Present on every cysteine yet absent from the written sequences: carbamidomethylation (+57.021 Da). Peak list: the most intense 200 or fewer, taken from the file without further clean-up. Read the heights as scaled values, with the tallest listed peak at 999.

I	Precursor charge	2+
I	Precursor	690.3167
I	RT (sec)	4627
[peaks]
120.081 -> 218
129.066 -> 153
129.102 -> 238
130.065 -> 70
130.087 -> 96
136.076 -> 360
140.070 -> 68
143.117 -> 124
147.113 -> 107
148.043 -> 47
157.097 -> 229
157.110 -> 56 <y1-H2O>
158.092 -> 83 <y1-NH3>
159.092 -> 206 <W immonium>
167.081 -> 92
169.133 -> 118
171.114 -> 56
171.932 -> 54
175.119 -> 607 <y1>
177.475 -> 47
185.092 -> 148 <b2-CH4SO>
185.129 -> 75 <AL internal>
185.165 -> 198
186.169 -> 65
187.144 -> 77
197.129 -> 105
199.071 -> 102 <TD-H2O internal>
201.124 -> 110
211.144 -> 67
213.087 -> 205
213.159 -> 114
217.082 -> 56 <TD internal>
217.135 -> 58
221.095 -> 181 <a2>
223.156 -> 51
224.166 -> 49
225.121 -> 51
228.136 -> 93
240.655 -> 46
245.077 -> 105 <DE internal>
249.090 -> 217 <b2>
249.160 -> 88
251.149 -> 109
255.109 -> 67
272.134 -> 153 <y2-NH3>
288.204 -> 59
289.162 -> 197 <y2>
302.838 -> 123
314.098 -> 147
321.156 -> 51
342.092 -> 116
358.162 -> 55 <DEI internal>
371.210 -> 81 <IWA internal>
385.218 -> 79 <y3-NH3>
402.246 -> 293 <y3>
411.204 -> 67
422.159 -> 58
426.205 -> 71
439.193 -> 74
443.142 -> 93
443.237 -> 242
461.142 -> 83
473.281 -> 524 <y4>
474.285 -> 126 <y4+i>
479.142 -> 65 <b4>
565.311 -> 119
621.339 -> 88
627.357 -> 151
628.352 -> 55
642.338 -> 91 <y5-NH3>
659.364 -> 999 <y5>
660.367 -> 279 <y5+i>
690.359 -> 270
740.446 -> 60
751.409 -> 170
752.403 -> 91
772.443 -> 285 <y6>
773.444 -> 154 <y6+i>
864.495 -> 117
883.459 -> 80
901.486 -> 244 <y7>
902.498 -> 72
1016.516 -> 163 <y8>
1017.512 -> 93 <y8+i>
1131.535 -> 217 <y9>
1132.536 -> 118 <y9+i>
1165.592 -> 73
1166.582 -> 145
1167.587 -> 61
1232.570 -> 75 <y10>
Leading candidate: M[Oxidation]TDDEIWALNR
Reliability: 99%
Elemental formula: C58H90N16O21S
Precursor error: +0.1 ppm
Bond coverage: 10 of 10
Protein match: Pyruvate dehydrogenase E1 component (aceE, B4F0Y8)
Precursor neutral mass: 1378.619 Da
Order not shown by the fragments: none

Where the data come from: Organisms in this study: Candida albicans and Proteus mirabilis HI4320. Sample details: strain: HI4320; medium: KBM cell culture medium; treatment: none (unconditioned medium); time: 5 h. Proteins were digested with trypsin. Acquisition was done on Q Exactive HF.